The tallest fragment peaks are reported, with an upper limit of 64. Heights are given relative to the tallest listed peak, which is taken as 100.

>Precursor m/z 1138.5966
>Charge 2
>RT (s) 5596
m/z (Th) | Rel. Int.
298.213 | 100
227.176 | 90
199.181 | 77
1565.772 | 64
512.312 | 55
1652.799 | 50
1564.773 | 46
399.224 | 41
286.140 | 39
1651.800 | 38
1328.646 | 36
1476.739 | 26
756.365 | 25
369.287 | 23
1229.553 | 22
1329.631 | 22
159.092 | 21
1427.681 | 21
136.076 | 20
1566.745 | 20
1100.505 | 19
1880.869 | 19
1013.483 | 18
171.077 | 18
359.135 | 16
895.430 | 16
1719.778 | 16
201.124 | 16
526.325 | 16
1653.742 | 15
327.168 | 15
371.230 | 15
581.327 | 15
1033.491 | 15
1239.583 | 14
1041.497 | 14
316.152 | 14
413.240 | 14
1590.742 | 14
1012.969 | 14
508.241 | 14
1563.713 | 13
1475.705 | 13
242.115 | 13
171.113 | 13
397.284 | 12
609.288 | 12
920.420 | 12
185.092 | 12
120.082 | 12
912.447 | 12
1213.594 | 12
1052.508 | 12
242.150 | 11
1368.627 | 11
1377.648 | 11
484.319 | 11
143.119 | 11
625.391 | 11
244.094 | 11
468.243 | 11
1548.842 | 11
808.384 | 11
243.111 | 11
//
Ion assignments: b3 at 298.213 | b2 at 227.176 | a2 at 199.181 | y15 isotope at 1565.772 | b5 at 512.312 | y16 isotope at 1652.799 | y15 at 1564.773 | internal-IAVD at 399.224 | internal-AVD at 286.140 | y16 at 1651.800 | a4 at 369.287 | immonium Y at 136.076 | y8 at 895.430 | y10-H2O at 1033.491 | y12 at 1239.583 | internal-DIS at 316.152 | y2-H2O at 171.113 | b4 at 397.284 | immonium F at 120.082 | y13 at 1368.627 | b6 at 625.391 | y7 at 808.384
Plausible peptides:
* LIAVDISPVESTGVSHFATYVA [90%]
Elemental formula: C104H162N24O33 | Monoisotopic mass: 2275.1736 Da | Mass error: +2.2 ppm | Matched intensity: 54% | Backbone bonds with an ion: 10 of 21 | Observed mass: 2275.179 Da | Specificity: one end was not made by the enzyme | Residues whose order the peaks leave open: P8-V9, S11-V14, H16-A22

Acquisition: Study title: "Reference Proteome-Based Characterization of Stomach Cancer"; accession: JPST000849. The sample material stems from Homo sapiens. The sample: strain: SNU-16; material: cells; health: stomach cancer; fraction: fraction 6. The digestion used trypsin. The fragmentation method was HCD, and the measurements were made on Q Exactive.